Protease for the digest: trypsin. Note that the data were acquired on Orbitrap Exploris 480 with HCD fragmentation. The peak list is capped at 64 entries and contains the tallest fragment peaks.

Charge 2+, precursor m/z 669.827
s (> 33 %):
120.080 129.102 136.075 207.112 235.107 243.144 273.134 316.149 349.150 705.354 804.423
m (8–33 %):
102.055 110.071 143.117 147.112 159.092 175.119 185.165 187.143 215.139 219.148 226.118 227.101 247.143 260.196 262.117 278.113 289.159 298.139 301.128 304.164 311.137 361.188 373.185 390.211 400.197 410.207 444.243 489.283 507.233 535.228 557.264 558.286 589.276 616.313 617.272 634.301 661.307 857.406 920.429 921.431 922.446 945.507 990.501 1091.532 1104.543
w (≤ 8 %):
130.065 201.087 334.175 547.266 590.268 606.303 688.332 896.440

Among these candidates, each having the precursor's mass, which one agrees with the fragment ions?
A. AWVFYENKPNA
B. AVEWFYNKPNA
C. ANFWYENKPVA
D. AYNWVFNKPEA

Chosen: D (AYNWVFNKPEA). Match counts for b and y ions: 1 for A, 1 for B, 1 for C and 11 for D.

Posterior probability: 0.99
Assigned peaks: 316.149 [y3], 444.243 [y4], 558.286 [y5], 705.354 [y6], 804.423 [y7], 990.501 [y8], 1104.543 [y9], 235.107 [b2], 349.150 [b3], 535.228 [b4], 634.301 [b5], 201.087 [y2-H2O], 298.139 [y3-H2O], 688.332 [y6-NH3], 617.272 [b5-NH3], 207.112 [a2], 507.233 [a4], 606.303 [a5], 661.307 [precursor-NH3(2+)], 219.148 [VF-CO internal], 227.101 [PE internal], 243.144 [NK internal], 247.143 [VF internal], 262.117 [FN internal], 273.134 [NW-CO internal], 278.113 [YN internal], 301.128 [NW internal], 361.188 [VFN internal], 390.211 [FNK internal], 400.197 [NWV internal], 489.283 [VFNK internal], 547.266 [NWVF internal], 102.055 [immonium E], 120.080 [immonium F], 136.075 [immonium Y], 159.092 [immonium W]